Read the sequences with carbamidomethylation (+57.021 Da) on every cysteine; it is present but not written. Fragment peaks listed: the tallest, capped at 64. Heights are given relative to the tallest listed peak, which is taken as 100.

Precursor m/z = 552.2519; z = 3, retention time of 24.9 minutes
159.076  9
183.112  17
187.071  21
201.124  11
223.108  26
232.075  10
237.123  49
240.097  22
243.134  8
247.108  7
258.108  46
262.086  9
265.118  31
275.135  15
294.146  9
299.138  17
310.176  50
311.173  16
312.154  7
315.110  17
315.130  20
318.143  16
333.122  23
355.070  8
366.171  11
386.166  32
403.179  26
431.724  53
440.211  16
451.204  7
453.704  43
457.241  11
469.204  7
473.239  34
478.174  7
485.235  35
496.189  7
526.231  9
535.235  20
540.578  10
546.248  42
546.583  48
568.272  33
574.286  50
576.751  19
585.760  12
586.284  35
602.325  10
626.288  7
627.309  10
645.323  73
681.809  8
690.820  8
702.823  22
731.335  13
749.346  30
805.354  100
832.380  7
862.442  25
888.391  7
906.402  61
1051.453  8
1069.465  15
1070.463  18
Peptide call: AGEQVTYTCATYYK (confidence 99%)
Formula: C73H107N17O25S | Theoretical neutral mass: 1653.7345 Da | Precursor mass error: -0.4 ppm | Cleavages seen: 10 of 13 | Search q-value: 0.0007 | Observed mass: 1653.734 Da | Order taken from the database: A1-E3, Y13-K14
Peak assignments:
159.076  9 [int. GE-CO]
183.112  17 [int. VT-H2O]
187.071  21 [int. GE]
201.124  11 [int. VT]
223.108  26 [?]
232.075  10 [int. CA]
237.123  49 [y3++]
240.097  22 [b3-H2O]
243.134  8 [?]
247.108  7 [int. TY-H2O]
258.108  46 [b3]
262.086  9 [int. TC]
265.118  31 [int. TY]
275.135  15 [?]
294.146  9 [?]
299.138  17 [?]
310.176  50 [y2]
311.173  16 [?]
312.154  7 [?]
315.110  17 [int. TCA-H2O]
315.130  20 [int. GEQ]
318.143  16 [?]
333.122  23 [int. TCA]
355.070  8 [?]
366.171  11 [?]
386.166  32 [b4]
403.179  26 [y6++]
431.724  53 [?]
440.211  16 [?]
451.204  7 [?]
453.704  43 [y7++]
457.241  11 [a5]
469.204  7 [?]
473.239  34 [y3]
478.174  7 [?]
485.235  35 [b5]
496.189  7 [int. YTCA]
526.231  9 [y8-H2O++]
535.235  20 [y8++]
540.578  10 [?]
546.248  42 [precursor-H2O+++]
546.583  48 [precursor-H2O+++ 13C]
568.272  33 [b6-H2O]
574.286  50 [y4]
576.751  19 [y9-H2O++]
585.760  12 [y9++]
586.284  35 [b6]
602.325  10 [?]
626.288  7 [y10-H2O++]
627.309  10 [y5-H2O]
645.323  73 [y5]
681.809  8 [?]
690.820  8 [?]
702.823  22 [?]
731.335  13 [b7-H2O]
749.346  30 [b7]
805.354  100 [y6]
832.380  7 [b8-H2O]
862.442  25 [?]
888.391  7 [y7-H2O]
906.402  61 [y7]
1051.453  8 [y8-H2O]
1069.465  15 [y8]
1070.463  18 [y8 13C]

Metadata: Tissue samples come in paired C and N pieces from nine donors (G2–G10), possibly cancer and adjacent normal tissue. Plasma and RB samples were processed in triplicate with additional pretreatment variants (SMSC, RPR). Proteolysis was carried out with trypsin. The experiment used HCD for fragmentation.